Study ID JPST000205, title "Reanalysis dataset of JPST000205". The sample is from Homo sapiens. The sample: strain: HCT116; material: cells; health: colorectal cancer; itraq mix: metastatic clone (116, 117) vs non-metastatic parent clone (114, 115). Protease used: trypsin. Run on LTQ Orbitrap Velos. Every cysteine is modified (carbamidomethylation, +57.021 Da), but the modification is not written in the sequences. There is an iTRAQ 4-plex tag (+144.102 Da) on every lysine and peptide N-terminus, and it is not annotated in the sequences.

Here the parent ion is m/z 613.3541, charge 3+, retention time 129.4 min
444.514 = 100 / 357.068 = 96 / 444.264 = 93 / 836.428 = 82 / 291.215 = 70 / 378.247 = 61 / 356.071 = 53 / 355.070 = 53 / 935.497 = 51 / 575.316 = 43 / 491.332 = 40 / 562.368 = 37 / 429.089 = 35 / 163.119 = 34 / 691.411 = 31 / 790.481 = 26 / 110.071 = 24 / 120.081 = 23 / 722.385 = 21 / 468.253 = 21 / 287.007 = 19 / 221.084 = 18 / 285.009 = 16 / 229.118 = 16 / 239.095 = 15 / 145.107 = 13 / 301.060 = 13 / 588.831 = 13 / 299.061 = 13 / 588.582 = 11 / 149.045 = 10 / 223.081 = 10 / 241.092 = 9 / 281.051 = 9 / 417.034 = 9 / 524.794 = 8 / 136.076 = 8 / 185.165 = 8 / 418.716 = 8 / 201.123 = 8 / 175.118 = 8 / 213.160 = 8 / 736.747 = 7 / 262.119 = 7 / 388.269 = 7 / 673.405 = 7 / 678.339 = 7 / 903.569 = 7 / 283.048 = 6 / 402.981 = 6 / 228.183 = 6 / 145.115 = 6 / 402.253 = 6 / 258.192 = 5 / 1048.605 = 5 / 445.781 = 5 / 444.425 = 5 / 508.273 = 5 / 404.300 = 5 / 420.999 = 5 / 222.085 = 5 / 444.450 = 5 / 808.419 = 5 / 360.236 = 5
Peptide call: LTTDFNVIVEALSK
Estimated probability: 0.99
PTMs: only the fixed ones; Monoisotopic mass: 1837.0441 Da; Intensity explained: 38%; Backbone bonds with an ion: 11 of 13; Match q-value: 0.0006; Protein's organism: Homo sapiens
Matched peaks:
444.514 = 100 unassigned / 357.068 = 96 unassigned / 444.264 = 93 unassigned / 836.428 = 82 b6 / 291.215 = 70 y1 / 378.247 = 61 y2 / 356.071 = 53 unassigned / 355.070 = 53 unassigned / 935.497 = 51 b7 / 575.316 = 43 b4 / 491.332 = 40 y3 / 562.368 = 37 y4 / 429.089 = 35 unassigned / 163.119 = 34 unassigned / 691.411 = 31 y5 / 790.481 = 26 y6 / 110.071 = 24 unassigned / 120.081 = 23 F immonium / 722.385 = 21 b5 / 468.253 = 21 unassigned / 287.007 = 19 unassigned / 221.084 = 18 unassigned / 285.009 = 16 unassigned / 229.118 = 16 unassigned / 239.095 = 15 unassigned / 145.107 = 13 tag ion / 301.060 = 13 unassigned / 588.831 = 13 unassigned / 299.061 = 13 unassigned / 588.582 = 11 unassigned / 149.045 = 10 unassigned / 223.081 = 10 unassigned / 241.092 = 9 unassigned / 281.051 = 9 unassigned / 417.034 = 9 unassigned / 524.794 = 8 unassigned / 136.076 = 8 unassigned / 185.165 = 8 unassigned / 418.716 = 8 unassigned / 201.123 = 8 unassigned / 175.118 = 8 unassigned / 213.160 = 8 unassigned / 736.747 = 7 unassigned / 262.119 = 7 unassigned / 388.269 = 7 unassigned / 673.405 = 7 y5-H2O / 678.339 = 7 unassigned / 903.569 = 7 y7 / 283.048 = 6 unassigned / 402.981 = 6 unassigned / 228.183 = 6 unassigned / 145.115 = 6 unassigned / 402.253 = 6 unassigned / 258.192 = 5 b1 / 1048.605 = 5 unassigned / 445.781 = 5 unassigned / 444.425 = 5 unassigned / 508.273 = 5 unassigned / 404.300 = 5 unassigned / 420.999 = 5 unassigned / 222.085 = 5 unassigned / 444.450 = 5 unassigned / 808.419 = 5 unassigned / 360.236 = 5 y2-H2O